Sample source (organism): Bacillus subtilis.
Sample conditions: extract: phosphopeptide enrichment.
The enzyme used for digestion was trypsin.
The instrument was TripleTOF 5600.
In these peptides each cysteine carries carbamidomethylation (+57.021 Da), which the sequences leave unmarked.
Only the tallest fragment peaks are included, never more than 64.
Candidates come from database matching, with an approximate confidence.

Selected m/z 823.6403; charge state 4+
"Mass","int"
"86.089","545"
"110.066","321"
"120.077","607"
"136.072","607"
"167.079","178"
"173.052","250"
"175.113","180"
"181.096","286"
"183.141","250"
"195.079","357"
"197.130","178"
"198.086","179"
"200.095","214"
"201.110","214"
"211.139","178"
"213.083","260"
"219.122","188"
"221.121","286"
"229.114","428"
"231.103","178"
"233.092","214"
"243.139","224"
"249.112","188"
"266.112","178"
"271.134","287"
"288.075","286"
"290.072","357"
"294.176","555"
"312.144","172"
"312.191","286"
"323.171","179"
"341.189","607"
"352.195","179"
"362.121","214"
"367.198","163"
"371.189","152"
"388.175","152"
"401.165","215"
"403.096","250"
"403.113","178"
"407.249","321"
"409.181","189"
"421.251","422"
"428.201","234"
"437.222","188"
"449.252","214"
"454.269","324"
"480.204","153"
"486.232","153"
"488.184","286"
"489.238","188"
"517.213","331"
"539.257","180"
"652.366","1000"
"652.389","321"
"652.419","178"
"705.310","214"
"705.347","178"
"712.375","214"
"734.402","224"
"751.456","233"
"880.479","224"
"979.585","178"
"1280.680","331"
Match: DGDDIYCEMPLTFAQAALGDEVEVPTLHGK - 60%
Precursor neutral mass: 3290.532 Da
Fragment ions:
m/z 341.189: y3 +HGK
m/z 454.269: y4 +L
m/z 652.389: y6 +PT
m/z 751.456: y7 +V
m/z 880.479: y8 +E
m/z 173.052: b2 +DG
m/z 288.075: b3 +D
m/z 403.113: b4 +D
m/z 734.402: y7-NH3
m/z 120.077: immonium F
m/z 136.072: immonium Y